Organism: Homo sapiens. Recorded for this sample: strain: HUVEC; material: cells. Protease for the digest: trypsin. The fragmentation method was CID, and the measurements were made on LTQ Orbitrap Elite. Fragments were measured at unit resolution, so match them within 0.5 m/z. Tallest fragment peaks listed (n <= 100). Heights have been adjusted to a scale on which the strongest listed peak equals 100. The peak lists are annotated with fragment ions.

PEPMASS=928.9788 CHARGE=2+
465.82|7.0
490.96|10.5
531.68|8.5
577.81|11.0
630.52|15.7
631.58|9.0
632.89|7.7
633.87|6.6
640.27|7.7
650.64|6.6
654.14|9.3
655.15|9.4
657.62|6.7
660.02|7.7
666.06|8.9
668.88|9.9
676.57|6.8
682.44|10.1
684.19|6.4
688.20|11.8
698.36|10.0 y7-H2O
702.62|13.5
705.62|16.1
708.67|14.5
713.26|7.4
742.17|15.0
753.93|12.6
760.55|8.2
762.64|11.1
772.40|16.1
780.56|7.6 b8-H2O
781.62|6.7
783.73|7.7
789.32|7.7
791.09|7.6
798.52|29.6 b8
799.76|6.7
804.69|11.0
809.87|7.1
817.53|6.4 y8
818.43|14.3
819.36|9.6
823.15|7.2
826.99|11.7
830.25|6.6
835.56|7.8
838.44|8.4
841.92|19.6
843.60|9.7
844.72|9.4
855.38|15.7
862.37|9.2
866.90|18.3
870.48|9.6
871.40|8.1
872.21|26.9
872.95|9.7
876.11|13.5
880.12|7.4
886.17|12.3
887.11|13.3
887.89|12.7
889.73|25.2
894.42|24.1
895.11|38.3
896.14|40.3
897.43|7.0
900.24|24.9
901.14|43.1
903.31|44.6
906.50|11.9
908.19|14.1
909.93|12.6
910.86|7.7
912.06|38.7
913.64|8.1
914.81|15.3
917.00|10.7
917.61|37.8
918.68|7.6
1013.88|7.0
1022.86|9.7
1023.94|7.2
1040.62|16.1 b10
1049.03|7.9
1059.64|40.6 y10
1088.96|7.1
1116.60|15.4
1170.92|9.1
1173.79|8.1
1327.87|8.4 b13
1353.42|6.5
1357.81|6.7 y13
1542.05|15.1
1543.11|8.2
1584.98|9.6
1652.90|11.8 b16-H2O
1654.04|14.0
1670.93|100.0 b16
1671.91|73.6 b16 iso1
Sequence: VLGETANILETGETLEPA (0.55)
Measured neutral mass: 1855.943 Da